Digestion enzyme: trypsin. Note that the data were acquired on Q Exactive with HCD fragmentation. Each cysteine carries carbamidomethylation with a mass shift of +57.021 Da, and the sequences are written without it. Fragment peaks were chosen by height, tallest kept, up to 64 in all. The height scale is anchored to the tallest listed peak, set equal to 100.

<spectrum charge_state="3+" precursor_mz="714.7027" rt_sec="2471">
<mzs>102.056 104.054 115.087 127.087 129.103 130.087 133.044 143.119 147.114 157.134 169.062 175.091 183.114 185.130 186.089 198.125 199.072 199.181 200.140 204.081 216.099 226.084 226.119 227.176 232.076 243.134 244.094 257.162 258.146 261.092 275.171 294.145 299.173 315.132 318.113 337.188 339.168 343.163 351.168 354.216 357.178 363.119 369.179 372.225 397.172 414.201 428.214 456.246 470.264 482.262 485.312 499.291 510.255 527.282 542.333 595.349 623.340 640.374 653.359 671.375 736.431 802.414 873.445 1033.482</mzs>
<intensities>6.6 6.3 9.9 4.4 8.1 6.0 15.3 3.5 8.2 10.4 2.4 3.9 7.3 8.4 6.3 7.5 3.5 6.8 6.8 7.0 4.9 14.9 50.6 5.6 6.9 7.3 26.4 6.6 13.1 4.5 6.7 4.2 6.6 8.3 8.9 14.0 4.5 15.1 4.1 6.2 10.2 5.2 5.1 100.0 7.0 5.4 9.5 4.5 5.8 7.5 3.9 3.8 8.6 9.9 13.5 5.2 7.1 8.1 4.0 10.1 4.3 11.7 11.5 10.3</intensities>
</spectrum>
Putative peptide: LANEVLLENICAMEGLPQK (secure, 99%)
PTMs: only the fixed ones; Formula: C92H156N24O30S2; Calculated monoisotopic mass: 2141.0861 Da; Precursor error: +0.1 ppm; Bonds covered: 14 of 18; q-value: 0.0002; Order not shown by the fragments: L1-A2, L7-I10
Marked peaks: y1 (147.114) | y2 (275.171) | y3 (372.225) | y4 (485.312) | y5 (542.333) | y6 (671.375) | y7 (802.414) | y8 (873.445) | y9 (1033.482) | b2 (185.130) | b3 (299.173) | b4 (428.214) | b5 (527.282) | b6 (640.374) | y1-H2O (129.103) | y1-NH3 (130.087) | y2-H2O (257.162) | y2-NH3 (258.146) | y3-H2O (354.216) | y6-H2O (653.359) | b5-NH3 (510.255) | b6-NH3 (623.340) | b7-NH3 (736.431) | a2 (157.134) | a5 (499.291) | AN internal (186.089) | PQ-CO internal (198.125) | LL-CO internal (199.181) | CA-CO internal (204.081) | NE-CO internal (216.099) | NE-H2O internal (226.084) | PQ internal (226.119) | LL internal (227.176) | CA internal (232.076) | LE internal (243.134) | NE internal (244.094) | ME internal (261.092) | ANE internal (315.132) | MEG internal (318.113) | LEN-H2O internal (339.168) | NEV internal (343.163) | LEN internal (357.178) | CAM internal (363.119) | ANEV internal (414.201) | NEVL internal (456.246) | LLEN internal (470.264) | immonium E (102.056) | immonium M (104.054) | immonium C(cam) (133.044)